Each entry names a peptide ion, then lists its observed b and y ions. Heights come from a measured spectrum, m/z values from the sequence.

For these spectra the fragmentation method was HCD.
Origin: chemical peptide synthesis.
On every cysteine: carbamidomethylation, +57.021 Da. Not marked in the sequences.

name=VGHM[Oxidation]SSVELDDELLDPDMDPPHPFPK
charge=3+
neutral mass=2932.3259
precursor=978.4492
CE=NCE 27
|mz|Abund|annotation|
|:---|:---|:---|
|244.166|12|y2|
|294.156|12|b3|
|410.229|29|y7 2+|
|488.287|18|y4|
|593.756|18|b11 2+|
|639.303|65|y11 2+|
|658.277|47|b12 2+|
|696.816|12|y12 2+|
|714.324|12|b7|
|714.819|18|b13 2+|
|819.451|100|y7|
|828.875|18|b15 2+|
|843.367|12|b8|
|956.451|24|b9|
|1065.519|12|y9|
|1071.478|6|b10|
|1186.505|6|b11|
|1277.598|59|y11|
|1315.547|18|b12|
|1392.625|24|y12|
|1428.631|18|b13|
|1505.709|12|y13|
|1541.715|6|b14|
|1656.742|18|b15|

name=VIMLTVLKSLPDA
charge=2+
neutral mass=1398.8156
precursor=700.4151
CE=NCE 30
|mz|Abund|annotation|
|:---|:---|:---|
|205.082|4|y2|
|213.160|76|b2|
|302.135|100|y3|
|344.200|44|b3|
|415.219|4|y4|
|457.284|9|b4|
|558.332|13|b5|
|630.346|28|y6|
|657.400|9|b6|
|743.430|34|y7|
|770.484|5|b7|
|842.498|19|y8|
|943.546|41|y9|
|985.611|12|b9|
|1056.630|18|y10|
|1187.670|17|y11|

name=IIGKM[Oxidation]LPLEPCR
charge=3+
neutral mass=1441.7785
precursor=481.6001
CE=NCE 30
|mz|Abund|annotation|
|:---|:---|:---|
|175.119|23|y1|
|216.605|15|y3 2+|
|227.175|16|b2|
|335.150|2|y2|
|385.236|8|b7 2+|
|386.195|13|y6 2+|
|412.292|1|b4|
|432.202|93|y3|
|559.327|15|b5|
|561.245|40|y4|
|580.302|4|y9 2+|
|608.812|45|y10 2+|
|665.354|21|y11 2+|
|672.411|14|b6|
|674.329|23|y5|
|769.464|4|b7|
|771.382|100|y6|
|882.548|2|b8|
|884.466|22|y7|
|1031.501|16|y8|

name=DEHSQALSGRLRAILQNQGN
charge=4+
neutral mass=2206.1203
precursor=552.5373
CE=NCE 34
|mz|Abund|annotation|
|:---|:---|:---|
|133.061|100|y1|
|190.082|25|y2|
|245.077|6|b2|
|299.117|2|b5 2+|
|318.141|1|y3|
|334.635|2|b6 2+|
|382.136|23|b3|
|469.168|6|b4|
|512.274|8|b14 3+|
|549.969|39|b15 3+|
|592.655|58|b16 3+|
|597.226|4|b5|
|630.670|66|b17 3+|
|655.024|4|y18 3+|
|668.263|7|b6|
|673.356|16|b18 3+|
|692.363|14|b19 3+|
|713.897|9|y13 2+|
|767.908|2|b14 2+|
|770.439|3|y14 2+|
|805.958|2|y15 2+|
|824.450|8|b15 2+|
|888.479|13|b16 2+|
|945.501|15|b17 2+|

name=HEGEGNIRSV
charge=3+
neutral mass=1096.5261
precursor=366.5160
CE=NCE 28
|mz|Abund|annotation|
|:---|:---|:---|
|118.086|22|y1|
|205.118|17|y2|
|267.109|65|b2|
|324.130|50|b3|
|361.219|100|y3|
|453.173|45|b4|
|474.303|69|y4|
|510.194|15|b5|
|624.237|24|b6|

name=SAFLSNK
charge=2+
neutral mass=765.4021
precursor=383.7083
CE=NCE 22
|mz|Abund|annotation|
|:---|:---|:---|
|147.113|2|y1|
|159.076|44|b2|
|261.156|8|y2|
|304.674|32|y5 2+|
|306.145|13|b3|
|348.188|30|y3|
|419.229|2|b4|
|461.272|36|y4|
|608.340|100|y5|
|679.377|6|y6|

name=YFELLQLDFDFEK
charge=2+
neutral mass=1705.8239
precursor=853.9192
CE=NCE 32
|mz|Abund|annotation|
|:---|:---|:---|
|147.113|30|y1|
|311.139|87|b2|
|423.224|33|y3|
|440.182|100|b3|
|538.251|43|y4|
|553.266|22|b4|
|685.319|35|y5|
|800.346|43|y6|
|913.430|53|y7|
|1041.489|50|y8|
|1154.573|93|y9|
|1267.657|40|y10|
|1396.699|37|y11|

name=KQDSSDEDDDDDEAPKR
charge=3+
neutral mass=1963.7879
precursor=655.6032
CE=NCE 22
|mz|Abund|annotation|
|:---|:---|:---|
|175.119|9|y1|
|236.156|14|y4 2+|
|257.161|7|b2|
|300.677|27|y5 2+|
|358.190|30|y6 2+|
|372.188|14|b3|
|395.664|2|b7 2+|
|400.267|41|y3|
|415.704|25|y7 2+|
|453.178|2|b8 2+|
|459.220|5|b4|
|471.304|23|y4|
|473.217|32|y8 2+|
|510.691|5|b9 2+|
|530.731|34|y9 2+|
|546.252|5|b5|
|568.205|9|b10 2+|
|588.244|16|y10 2+|
|600.346|16|y5|
|625.718|9|b11 2+|
|652.766|39|y11 2+|
|661.279|23|b6|
|683.232|16|b12 2+|
|710.279|7|y12 2+|
|715.373|11|y6|
|747.753|23|b13 2+|
|753.795|7|y13 2+|
|783.272|9|b14 2+|
|790.321|11|b7|
|797.311|25|y14 2+|
|830.400|14|y7|
|854.824|55|y15 2+|
|895.845|5|b16 2+|
|905.348|16|b8|
|918.854|100|y16 2+|
|945.427|7|y8|
|1020.375|11|b9|
|1060.454|2|y9|
|1135.402|9|b10|
|1175.481|2|y10|
|1250.429|11|b11|
|1365.456|14|b12|
|1494.499|7|b13|

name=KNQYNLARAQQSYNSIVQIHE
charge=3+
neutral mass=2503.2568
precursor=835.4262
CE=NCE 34
|mz|Abund|annotation|
|:---|:---|:---|
|148.060|1|y1|
|243.145|6|b2|
|285.119|100|y2|
|371.204|3|b3|
|398.203|16|y3|
|526.262|8|y4|
|625.330|8|y5|
|648.310|2|b5|
|658.347|3|b11 2+|
|701.863|4|b12 2+|
|738.414|1|y6|
|761.394|2|b6|
|783.395|4|b13 2+|
|825.446|4|y7|
|832.431|3|b7|
|840.416|8|b14 2+|
|872.442|3|y15 2+|
|883.932|15|b15 2+|
|940.474|8|b16 2+|
|986.006|2|y17 2+|
|988.532|2|b8|
|990.008|7|b17 2+|
|1054.038|3|b18 2+|
|1059.569|2|b9|
|1131.567|2|y19 2+|
|1187.628|2|b10|
|1188.588|3|y20 2+|
|1189.585|3|y10|

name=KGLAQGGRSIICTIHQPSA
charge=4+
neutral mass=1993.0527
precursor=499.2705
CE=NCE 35
|mz|Abund|annotation|
|:---|:---|:---|
|177.087|13|y2|
|186.124|5|b2|
|249.655|4|b5 2+|
|274.140|64|y3|
|299.208|7|b3|
|370.245|12|b4|
|384.727|4|b8 2+|
|402.198|4|y4|
|428.243|18|b9 2+|
|484.785|100|b10 2+|
|498.303|4|b5|
|531.628|37|b15 3+|
|539.257|5|y5|
|541.327|58|b11 2+|
|570.298|2|y10 2+|
|574.314|60|b16 3+|
|606.665|2|b17 3+|
|621.343|12|b12 2+|
|635.676|4|b18 3+|
|652.341|6|y6|
|671.867|19|b13 2+|
|728.409|21|b14 2+|
|753.389|6|y7|
|796.938|29|b15 2+|
|860.967|2|b16 2+|
|968.564|2|b10|

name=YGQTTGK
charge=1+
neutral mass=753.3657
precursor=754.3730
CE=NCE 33
|mz|Abund|annotation|
|:---|:---|:---|
|147.113|22|y1|
|204.134|41|y2|
|221.092|15|b2|
|305.182|100|y3|
|349.151|53|b3|
|406.230|83|y4|
|450.198|18|b4|
|534.288|16|y5|
|551.246|6|b5|
|591.310|46|y6|
|608.267|8|b6|

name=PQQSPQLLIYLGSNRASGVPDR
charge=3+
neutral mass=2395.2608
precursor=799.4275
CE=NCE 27
|mz|Abund|annotation|
|:---|:---|:---|
|175.119|11|y1|
|226.119|47|b2|
|354.177|21|b3|
|387.199|2|y3|
|441.209|17|b4|
|558.281|4|y11 2+|
|614.823|2|y12 2+|
|696.355|13|y13 2+|
|752.897|11|y14 2+|
|779.405|2|b7|
|809.439|15|y15 2+|
|865.981|9|y16 2+|
|930.010|4|y17 2+|
|978.537|94|y18 2+|
|1005.573|2|b9|
|1022.053|66|y19 2+|
|1086.082|100|y20 2+|
|1150.111|9|y21 2+|